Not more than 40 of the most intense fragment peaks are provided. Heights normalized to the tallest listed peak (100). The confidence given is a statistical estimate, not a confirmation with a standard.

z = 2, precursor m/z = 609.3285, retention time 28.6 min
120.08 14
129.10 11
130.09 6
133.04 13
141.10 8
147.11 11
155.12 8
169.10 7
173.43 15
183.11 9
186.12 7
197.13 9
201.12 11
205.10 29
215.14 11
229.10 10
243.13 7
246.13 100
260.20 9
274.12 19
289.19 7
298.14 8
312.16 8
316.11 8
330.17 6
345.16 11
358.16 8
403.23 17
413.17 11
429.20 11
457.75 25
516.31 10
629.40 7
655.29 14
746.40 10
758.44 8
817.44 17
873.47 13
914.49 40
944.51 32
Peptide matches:
  FGVPAEDLELK	0.99
Chemical formula: C56H88N12O18; Bond coverage: 6 of 10; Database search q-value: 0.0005; Measured neutral mass: 1216.642 Da
What each peak is: 120.08 = imm(F); 129.10 = y1-H2O; 130.09 = y1-NH3; 147.11 = y1; 205.10 = b2; 260.20 = y2; 298.14 = int. PAE; 316.11 = int. AED; 358.16 = int. EDL; 413.17 = int. PAED; 429.20 = int. AEDL; 457.75 = y8²⁺; 746.40 = y6; 817.44 = y7; 914.49 = y8

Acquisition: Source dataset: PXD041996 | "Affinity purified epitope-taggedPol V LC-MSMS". The sample derives from Arabidopsis thaliana. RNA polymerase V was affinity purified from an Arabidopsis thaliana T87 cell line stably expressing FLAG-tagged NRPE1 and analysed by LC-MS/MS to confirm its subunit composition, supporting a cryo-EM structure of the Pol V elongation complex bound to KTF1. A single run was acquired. The sample: strain: T87 cell line; material: cultured cells; genotype: stably expressing 3xFLAG-10xHis-NRPE1 and GFP; extract: anti-FLAG affinity purified Pol V complex; medium: JPL3 medium. The protein sample was treated with trypsin for digestion. Acquired on Q Exactive with HCD.